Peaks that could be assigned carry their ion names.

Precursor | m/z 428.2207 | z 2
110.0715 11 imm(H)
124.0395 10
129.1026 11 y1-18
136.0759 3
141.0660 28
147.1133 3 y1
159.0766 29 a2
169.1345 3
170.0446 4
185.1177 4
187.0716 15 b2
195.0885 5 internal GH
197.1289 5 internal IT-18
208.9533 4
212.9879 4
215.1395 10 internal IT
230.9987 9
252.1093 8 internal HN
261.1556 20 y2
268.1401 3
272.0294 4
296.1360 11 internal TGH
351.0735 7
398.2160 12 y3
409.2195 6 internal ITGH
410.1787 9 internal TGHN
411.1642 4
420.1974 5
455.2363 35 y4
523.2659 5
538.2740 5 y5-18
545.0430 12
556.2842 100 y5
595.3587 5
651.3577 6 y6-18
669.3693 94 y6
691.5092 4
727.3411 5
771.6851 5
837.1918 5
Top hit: GEITGHNK, 0.99
PTMs: none
Elemental formula: C35H58N12O13
Precursor error: +2.6 ppm
Explained intensity: 75%
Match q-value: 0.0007
Organism: Homo sapiens
Neutral mass: 854.427 Da

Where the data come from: Sample organism: Homo sapiens. Conditions of this sample: material: primary tumor tissue (colon); clinical group: colorectal adenocarcinoma; extract: HLA class I peptides (W6/32 immunoprecipitation). The peptides were not produced by a protease digestion step. Mass spectrometer used: Orbitrap Ascend.